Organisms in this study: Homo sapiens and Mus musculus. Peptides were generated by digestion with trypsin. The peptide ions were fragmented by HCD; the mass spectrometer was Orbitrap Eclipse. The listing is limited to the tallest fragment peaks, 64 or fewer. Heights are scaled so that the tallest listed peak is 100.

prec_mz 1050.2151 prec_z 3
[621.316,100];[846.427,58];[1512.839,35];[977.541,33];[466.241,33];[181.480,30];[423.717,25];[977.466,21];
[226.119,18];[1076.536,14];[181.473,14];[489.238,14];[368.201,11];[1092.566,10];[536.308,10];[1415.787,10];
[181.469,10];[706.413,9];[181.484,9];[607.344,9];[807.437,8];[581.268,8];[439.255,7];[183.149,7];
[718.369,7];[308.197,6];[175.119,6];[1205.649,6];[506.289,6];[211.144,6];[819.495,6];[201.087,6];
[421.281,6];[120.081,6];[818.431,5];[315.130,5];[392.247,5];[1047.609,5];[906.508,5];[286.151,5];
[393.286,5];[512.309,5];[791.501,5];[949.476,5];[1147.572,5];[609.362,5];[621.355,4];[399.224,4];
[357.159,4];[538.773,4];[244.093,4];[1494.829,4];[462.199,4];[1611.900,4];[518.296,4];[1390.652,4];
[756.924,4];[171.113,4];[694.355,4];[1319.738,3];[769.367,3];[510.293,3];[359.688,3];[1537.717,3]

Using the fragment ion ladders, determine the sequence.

The precursor appears at m/z 1050.2151 with charge 3+; its neutral mass is 3147.623 Da.

y ladder, starting at 19.018 for water plus a proton, read from the C-terminus:
y1 175.119: +156.101 = R
y3 466.241: +291.122 = a gap that may be Q + Y (this step gives no order)
y4 581.268: +115.027 = D
y5 694.355: +113.087 = L/I
y6 807.437: +113.082 = L/I
y7 906.508: +99.071 = V
y8 977.541: +71.033 = A
y9 1092.566: +115.025 = D
y10 1205.649: +113.083 = L/I
y12 1415.787: +210.138 = a gap that may be L/I + P (this step gives no order)
y13 1512.839: +97.052 = P
y14 1611.900: +99.061 = V
Remainder from the last y ion to MH+: 1536.73 = residues left unassigned

b series from the N-terminal end, starting value H+ (1.007):
b1 392.247: +391.240 = S with the terminal +304.21
b2 506.289: +114.042 = N
b3 621.316: +115.027 = D
b4 718.369: +97.053 = P
b5 846.427: +128.058 = Q
b6 977.466: +131.039 = M
b7 1076.536: +99.070 = V
b8 1147.572: +71.036 = A
b10 1390.652: +243.080 = a gap that may be D + Q, or E + N (this step gives no order)
b11 1537.717: +147.065 = F

So far the sequence reads [TMTpro]-SNDPQMVA<gap 243.080>FVP<gap 210.138>LDAVLLD<gap 291.122>R, with masses in place of the unread parts. L = Leu or Ile.

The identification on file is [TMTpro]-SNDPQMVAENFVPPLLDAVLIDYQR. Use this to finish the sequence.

Gap 243.080 -> EN (243.086)
Gap 210.138 -> PL (210.137)
Gap 291.122 -> YQ (291.122)
Whole peptide: calculated 3147.624 Da, measured 3147.623.

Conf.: very high
Peak assignments: 175.119 is y1 +R | 466.241 is y3 +YQ | 581.268 is y4 +D | 694.355 is y5 +I | 807.437 is y6 +L | 906.508 is y7 +V | 977.541 is y8 +A | 1092.566 is y9 +D | 1205.649 is y10 +L | 1415.787 is y12 +PL | 1512.839 is y13 +P | 756.924 is y13++ | 1611.900 is y14 +V | 392.247 is b1 +[TMTpro]-S | 506.289 is b2 +N | 621.316 is b3 +D | 718.369 is b4 +P | 846.427 is b5 +Q | 977.466 is b6 +M | 1076.536 is b7 +V | 1147.572 is b8 +A | 1390.652 is b10 +EN | 1537.717 is b11 +F | 286.151 is y2-NH3 | 1494.829 is y13-H2O | 818.431 is a5 | 949.476 is a6 | 171.113 is VA internal | 183.149 is PL-CO internal | 201.087 is AE internal | 211.144 is PL internal | 226.119 is PQ internal | 244.093 is EN internal | 308.197 is PPL internal | 315.130 is AEN internal | 357.159 is PQM internal | 399.224 is LDAV internal | 421.281 is PPLL internal | 439.255 is PLLD internal | 462.199 is AENF internal | 510.293 is PLLDA internal | 536.308 is PPLLD internal | 607.344 is PPLLDA internal | 609.362 is PLLDAV internal | 120.081 is imm. F